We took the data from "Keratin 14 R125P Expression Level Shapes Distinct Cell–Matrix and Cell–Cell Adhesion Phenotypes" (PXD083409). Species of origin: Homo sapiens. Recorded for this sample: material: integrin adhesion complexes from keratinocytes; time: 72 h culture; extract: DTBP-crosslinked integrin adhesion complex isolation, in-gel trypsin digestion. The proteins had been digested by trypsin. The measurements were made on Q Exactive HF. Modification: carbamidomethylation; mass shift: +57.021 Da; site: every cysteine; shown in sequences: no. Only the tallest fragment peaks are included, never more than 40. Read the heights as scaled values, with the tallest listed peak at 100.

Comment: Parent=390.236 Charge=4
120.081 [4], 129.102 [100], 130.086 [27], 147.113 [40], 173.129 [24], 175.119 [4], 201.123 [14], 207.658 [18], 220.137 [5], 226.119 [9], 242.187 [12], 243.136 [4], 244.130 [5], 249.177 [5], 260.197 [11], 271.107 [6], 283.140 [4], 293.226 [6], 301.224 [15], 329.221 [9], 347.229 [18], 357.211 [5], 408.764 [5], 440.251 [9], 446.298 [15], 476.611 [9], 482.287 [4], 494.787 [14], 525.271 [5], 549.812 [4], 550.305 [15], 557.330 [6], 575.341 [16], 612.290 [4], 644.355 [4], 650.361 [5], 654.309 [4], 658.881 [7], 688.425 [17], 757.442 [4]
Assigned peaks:
129.10: y1-H2O
130.09: y1-NH3
147.11: y1
173.13: int SL-CO
201.12: int SL
242.19: b2
243.14: int LE
244.13: int DK
260.20: y2
301.22: a3
329.22: b3
347.23: y3
357.21: int DKL
408.76: y7^2
446.30: y4
482.29: y13^3
494.79: y9^2
549.81: y10-H2O^2
550.31: y10-NH3^2
557.33: y5-H2O
575.34: y5
650.36: y12-NH3^2
658.88: y12^2
688.43: y6
What it could be:
  LKSLQGDKLEVSLK	99%
Mods: none; Elemental formula: C69H124N18O22; Cleavages seen: 11 of 13; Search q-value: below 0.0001; From protein: Transforming growth factor-beta-induced protein ig-h3 (TGFBI, Q15582); Protein's organism: Homo sapiens; Neutral mass: 1556.915 Da; Residues whose order the peaks leave open: L4-Q5, G6-D7